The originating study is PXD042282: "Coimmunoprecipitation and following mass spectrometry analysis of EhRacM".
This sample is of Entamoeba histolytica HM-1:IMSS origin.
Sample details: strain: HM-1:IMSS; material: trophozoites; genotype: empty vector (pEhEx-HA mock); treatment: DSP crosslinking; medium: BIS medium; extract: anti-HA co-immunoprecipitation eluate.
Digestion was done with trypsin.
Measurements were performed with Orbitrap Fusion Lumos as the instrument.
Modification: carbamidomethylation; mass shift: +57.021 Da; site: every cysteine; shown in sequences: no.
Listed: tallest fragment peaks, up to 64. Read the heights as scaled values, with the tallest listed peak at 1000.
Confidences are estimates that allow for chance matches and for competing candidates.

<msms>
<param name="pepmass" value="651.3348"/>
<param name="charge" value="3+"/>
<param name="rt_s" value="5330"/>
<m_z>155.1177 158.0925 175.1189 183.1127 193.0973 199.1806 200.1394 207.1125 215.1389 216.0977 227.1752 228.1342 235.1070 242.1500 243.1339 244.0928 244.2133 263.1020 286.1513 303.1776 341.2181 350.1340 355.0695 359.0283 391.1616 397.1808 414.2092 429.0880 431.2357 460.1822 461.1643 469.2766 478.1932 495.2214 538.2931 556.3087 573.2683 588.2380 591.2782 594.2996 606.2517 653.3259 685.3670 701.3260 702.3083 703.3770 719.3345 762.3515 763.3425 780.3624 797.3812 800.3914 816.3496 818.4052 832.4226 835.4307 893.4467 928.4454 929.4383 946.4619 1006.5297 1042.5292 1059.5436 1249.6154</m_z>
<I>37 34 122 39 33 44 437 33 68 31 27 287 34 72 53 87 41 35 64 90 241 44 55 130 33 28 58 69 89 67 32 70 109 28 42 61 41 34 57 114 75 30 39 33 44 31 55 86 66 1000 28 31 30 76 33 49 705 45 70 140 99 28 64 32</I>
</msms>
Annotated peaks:
  175.1189 y1
  303.1776 y2
  431.2357 y3
  594.2996 y4
  780.3624 y6
  893.4467 y7
  1006.5297 y8
  1249.6154 y10
  228.1342 b2
  341.2181 b3
  469.2766 b4
  556.3087 b5
  703.3770 b6
  818.4052 b7
  946.4619 b8
  1059.5436 b9
  158.0925 y1-NH3
  286.1513 y2-NH3
  414.2092 y3-NH3
  762.3515 y6-H2O
  763.3425 y6-NH3
  797.3812 y13-H2O++
  538.2931 b5-H2O
  685.3670 b6-H2O
  800.3914 b7-H2O
  928.4454 b8-H2O
  929.4383 b8-NH3
  1042.5292 b9-NH3
  200.1394 a2
  199.1806 int LI-CO
  207.1125 int SF-CO
  215.1389 int IE-CO
  216.0977 int QS
  227.1752 int LI
  235.1070 int SF
  242.1500 int IQ
  243.1339 int IE
  244.0928 int DQ
  263.1020 int FD
  350.1340 int SFD
  391.1616 int FDQ
  478.1932 int QSFD
Best candidate: NLIQSFDQIIEGYQQR - 99%
Elemental formula: C86H134N24O28; Monoisotopic mass: 1950.9799 Da; Error: +1.3 ppm; Share of listed intensity explained: 83%; Protein match: Ras GTPase-activating protein, putative (EHI_010720, C4LYV9); Position in protein: 358-373; Taxon: Entamoeba histolytica; Observed mass: 1950.983 Da; Order not fixed by the main ion series: N1-L2, E11-G12